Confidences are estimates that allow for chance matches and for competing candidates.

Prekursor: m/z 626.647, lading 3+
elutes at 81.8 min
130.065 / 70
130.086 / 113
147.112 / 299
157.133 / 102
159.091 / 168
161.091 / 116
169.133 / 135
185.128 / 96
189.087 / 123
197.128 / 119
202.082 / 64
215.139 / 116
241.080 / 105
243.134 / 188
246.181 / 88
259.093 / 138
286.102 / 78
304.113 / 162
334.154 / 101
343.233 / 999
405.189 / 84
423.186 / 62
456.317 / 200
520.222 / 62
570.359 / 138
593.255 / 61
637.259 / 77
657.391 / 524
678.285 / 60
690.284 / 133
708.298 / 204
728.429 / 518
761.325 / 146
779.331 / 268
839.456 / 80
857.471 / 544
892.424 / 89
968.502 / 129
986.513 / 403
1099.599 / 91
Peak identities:
- 147.112: y1 +K
- 246.181: y2 +V
- 343.233: y3 +P
- 456.317: y4 +L
- 570.359: y5 +N
- 657.391: y6 +S
- 728.429: y7 +A
- 857.471: y8 +E
- 986.513: y9 +E
- 1099.599: y10 +L
- 189.087: b2 +TS
- 304.113: b3 +D
- 637.259: b5 +FW
- 708.298: b6 +A
- 779.331: b7 +A
- 892.424: b8 +L
- 130.086: y1-NH3
- 839.456: y8-H2O
- 968.502: y9-H2O
- 286.102: b3-H2O
- 690.284: b6-H2O
- 761.325: b7-H2O
- 161.091: a2
- 157.133: AL-CO internal
- 169.133: PV-CO internal
- 185.128: AL internal
- 197.128: PV internal
- 202.082: SN internal
- 215.139: LE-CO internal
- 241.080: EE-H2O internal
- 243.134: LE internal
- 259.093: EE internal
- 334.154: FW internal
- 405.189: FWA internal
- 520.222: DFWA internal
- 159.091: immonium W
Best candidate: TSDFWAALEEASNLPVK
Probability correct: 0.99
PTMs: none | Theoretical neutral mass: 1876.9207 Da | Explained intensity: 97% | Cleavages seen: 14 of 16 | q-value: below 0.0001 | Protein match: Glutamyl aminopeptidase (ENPEP, Q32LQ0) | Observed mass: 1876.919 Da

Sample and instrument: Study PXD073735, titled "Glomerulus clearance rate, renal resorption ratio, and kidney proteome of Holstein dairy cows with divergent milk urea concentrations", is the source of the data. Sample origin: Bos taurus. Experimental condition: strain: German Holstein; material: kidney cortex and medulla; medium: total mixed ration, 15% crude protein. Digestion was done with trypsin. Measurements were performed with Q Exactive HF as the instrument.